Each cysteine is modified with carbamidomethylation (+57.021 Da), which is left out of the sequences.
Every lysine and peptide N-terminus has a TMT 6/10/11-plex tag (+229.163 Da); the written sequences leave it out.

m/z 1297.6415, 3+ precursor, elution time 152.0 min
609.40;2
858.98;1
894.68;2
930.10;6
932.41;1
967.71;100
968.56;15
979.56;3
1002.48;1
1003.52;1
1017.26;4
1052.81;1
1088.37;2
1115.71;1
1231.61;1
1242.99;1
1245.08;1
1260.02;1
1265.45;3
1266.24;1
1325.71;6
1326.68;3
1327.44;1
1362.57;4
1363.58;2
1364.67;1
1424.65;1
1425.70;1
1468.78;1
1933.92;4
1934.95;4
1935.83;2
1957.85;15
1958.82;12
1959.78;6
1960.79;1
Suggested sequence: DEQDGASAETEPWAAAVPPEWVPIIQQDIQSQR [90%]
Formula: C168[13C]4H261N44[15N]O58
Theoretical neutral mass: 3889.8962 Da
Cleavages seen: 6 of 32
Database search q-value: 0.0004
Observed mass: 3889.903 Da
Order not shown by the fragments: D1-S7, A8-E11, P12-A16, P18-V22, P23-I25, Q26-R33
Assigned peaks: 930.10 (b16²⁺), 932.41 (b7), 967.71 (y16²⁺), 979.56 (b17²⁺), 1002.48 (y8), 1017.26 (y17²⁺), 1265.45 (y22²⁺), 1325.71 (y11), 1326.68 (y11 isotope), 1362.57 (b11), 1363.58 (b11 isotope), 1933.92 (y16), 1934.95 (y16 isotope), 1957.85 (b17), 1958.82 (b17 isotope)

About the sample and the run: This one is from Homo sapiens. Conditions of this sample: fraction: 18. Proteins were digested with trypsin. Mass spectrometer Orbitrap Fusion Lumos, fragmentation CID. MS2 resolution: low (0.5 m/z tolerance).